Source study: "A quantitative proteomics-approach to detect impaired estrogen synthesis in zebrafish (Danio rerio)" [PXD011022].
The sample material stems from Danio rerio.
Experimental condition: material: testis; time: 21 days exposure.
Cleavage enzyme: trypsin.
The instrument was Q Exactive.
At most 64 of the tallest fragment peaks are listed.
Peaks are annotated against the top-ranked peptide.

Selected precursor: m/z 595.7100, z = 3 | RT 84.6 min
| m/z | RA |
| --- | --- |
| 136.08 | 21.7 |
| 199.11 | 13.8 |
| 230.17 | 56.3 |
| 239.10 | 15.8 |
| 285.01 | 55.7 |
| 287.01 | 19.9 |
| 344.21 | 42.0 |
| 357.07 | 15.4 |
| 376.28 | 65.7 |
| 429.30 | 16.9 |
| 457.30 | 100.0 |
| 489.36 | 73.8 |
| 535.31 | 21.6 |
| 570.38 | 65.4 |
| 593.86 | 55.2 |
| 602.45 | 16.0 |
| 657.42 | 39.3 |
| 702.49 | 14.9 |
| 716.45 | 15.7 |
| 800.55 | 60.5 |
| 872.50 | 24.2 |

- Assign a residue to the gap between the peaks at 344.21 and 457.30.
  Between the peaks lies a gap of 113.09, matching leucine or isoleucine (L/I), for which the residue mass is 113.08.

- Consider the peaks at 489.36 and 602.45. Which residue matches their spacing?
  Difference 113.09, in line with leucine or isoleucine (L/I) (residue mass 113.08).

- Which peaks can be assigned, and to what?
  376.28 -> y_1 +K[TMT6plex], 489.36 -> y_2 +I, 602.45 -> y_3 +L, 800.55 -> y_5 +PT, 344.21 -> b_1 +[TMT6plex]-N, 457.30 -> b_2 +L, 570.38 -> b_3 +L, 657.42 -> b_4 +S, 872.50 -> b_6 +SQ, 429.30 -> a_2, 199.11 -> int PT, 230.17 -> whole tag

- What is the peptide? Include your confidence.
  [TMT6plex]-NLLSSQLPTLIK[TMT6plex]
Certainty: 99%

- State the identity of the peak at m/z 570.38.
  The ion observed at m/z 570.38 is b_3. It represents the first 3 residues (NLL), charge 1+.

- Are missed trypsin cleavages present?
  Count: 0.

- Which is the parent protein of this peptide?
  S100 calcium binding protein V2 (s100v2, A3KNW4), residues 37 to 48.